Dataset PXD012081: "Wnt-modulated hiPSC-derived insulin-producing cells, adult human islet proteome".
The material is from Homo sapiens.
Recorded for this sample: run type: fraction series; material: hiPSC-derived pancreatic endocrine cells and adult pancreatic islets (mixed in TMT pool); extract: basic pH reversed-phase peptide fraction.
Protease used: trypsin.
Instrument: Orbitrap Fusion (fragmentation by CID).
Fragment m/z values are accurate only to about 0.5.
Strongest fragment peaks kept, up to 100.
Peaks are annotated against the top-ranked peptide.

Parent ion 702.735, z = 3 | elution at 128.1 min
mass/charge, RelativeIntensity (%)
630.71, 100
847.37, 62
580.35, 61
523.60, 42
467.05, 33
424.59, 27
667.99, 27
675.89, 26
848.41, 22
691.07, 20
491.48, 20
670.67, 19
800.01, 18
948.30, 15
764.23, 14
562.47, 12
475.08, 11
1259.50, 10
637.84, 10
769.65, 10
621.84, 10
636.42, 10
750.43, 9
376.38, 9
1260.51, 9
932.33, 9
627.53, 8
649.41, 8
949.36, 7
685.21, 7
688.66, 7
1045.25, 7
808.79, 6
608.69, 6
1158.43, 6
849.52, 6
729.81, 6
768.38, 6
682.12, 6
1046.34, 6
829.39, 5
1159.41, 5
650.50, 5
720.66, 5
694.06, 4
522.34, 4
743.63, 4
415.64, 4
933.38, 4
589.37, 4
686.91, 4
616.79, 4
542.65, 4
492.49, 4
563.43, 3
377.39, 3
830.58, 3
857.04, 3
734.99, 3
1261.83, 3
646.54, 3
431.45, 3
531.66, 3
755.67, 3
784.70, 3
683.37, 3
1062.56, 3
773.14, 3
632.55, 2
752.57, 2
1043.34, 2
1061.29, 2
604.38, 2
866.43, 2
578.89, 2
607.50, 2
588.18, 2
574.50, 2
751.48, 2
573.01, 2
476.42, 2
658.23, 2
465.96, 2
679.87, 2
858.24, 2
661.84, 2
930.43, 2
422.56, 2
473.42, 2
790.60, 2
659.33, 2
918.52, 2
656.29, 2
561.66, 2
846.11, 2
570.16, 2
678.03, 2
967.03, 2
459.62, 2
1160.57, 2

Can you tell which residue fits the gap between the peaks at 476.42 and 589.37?
The peaks are 112.95 apart, matching leucine or isoleucine (L/I) with residue mass 113.08.

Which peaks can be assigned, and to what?
376.38 = y1 +K[TMT6plex] | 491.48 = y2 +D | 562.47 = y3 +A | 649.41 = y4 +S | 750.43 = y5 +T | 847.37 = y6 +P | 424.59 = y6++ | 948.30 = y7 +T | 475.08 = y7++ | 476.42 = b2 +[TMT6plex]-M[Oxidation]V | 589.37 = b3 +L | 646.54 = b4 +G | 932.33 = b7 +SQA | 467.05 = b7++ | 523.60 = b8++ +L | 1259.50 = b10 +LT | 630.71 = b10++ | 764.23 = b13-H2O++ | 492.49 = y2 isotope | 563.43 = y3 isotope | 751.48 = y5 isotope | 848.41 = y6 isotope | 933.38 = b7 isotope | 949.36 = y7 isotope | 1260.51 = b10 isotope

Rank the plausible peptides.
[TMT6plex]-M[Oxidation]VLGSQALLTPTSADK[TMT6plex]
Confidence: 99%